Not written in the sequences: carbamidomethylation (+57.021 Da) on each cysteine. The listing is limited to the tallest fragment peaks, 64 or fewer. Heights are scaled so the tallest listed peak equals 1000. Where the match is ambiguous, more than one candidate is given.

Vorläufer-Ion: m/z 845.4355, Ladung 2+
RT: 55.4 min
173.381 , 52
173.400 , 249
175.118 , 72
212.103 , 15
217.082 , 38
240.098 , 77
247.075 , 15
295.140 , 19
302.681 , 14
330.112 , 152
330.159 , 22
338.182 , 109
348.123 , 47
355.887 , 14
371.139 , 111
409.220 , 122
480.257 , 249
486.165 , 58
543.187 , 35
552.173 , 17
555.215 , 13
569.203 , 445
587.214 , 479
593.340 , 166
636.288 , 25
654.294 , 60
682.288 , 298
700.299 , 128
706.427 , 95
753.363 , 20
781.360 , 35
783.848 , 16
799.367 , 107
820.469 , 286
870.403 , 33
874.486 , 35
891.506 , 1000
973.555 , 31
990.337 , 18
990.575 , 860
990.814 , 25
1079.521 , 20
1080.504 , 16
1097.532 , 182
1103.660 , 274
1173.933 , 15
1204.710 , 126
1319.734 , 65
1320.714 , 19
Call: (pyro)-QQMDTLVANLLAAYR
Confidence: 99%
Modifications: cyclisation to pyroglutamate on the N-terminus
Elemental formula: C74H120N20O23S
Monoisotopic mass: 1688.8556 Da
Precursor mass error: +0.5 ppm
Share of listed intensity explained: 90%
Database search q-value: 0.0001
Protein: Neutral endopeptidase (pepO, A0A0D8FS07)
Location: 352-366
Residues the ladder does not order: Q1-Q2
Marked peaks: {"175.118": "y1", "212.103": "a2", "217.082": "int DT", "240.098": "b2", "247.075": "int MD", "330.112": "int MDT-18", "338.182": "y2", "348.123": "int MDT", "371.139": "b3", "409.220": "y3", "480.257": "y4", "486.165": "b4", "569.203": "b5-18", "587.214": "b5", "593.340": "y5", "682.288": "b6-18", "700.299": "b6", "706.427": "y6", "781.360": "b7-18", "799.367": "b7", "820.469": "y7", "870.403": "b8", "874.486": "y8-17", "891.506": "y8", "973.555": "y9-17", "990.575": "y9", "1079.521": "b10-18", "1080.504": "b10-17", "1097.532": "b10", "1103.660": "y10", "1204.710": "y11", "1319.734": "y12"}

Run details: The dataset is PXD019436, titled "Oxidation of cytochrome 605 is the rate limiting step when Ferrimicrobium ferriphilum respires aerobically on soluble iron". Species: Ferrimicrobium acidiphilum DSM 19497. Proteolysis was carried out with trypsin. Mass spectrometer Orbitrap Fusion, fragmentation HCD.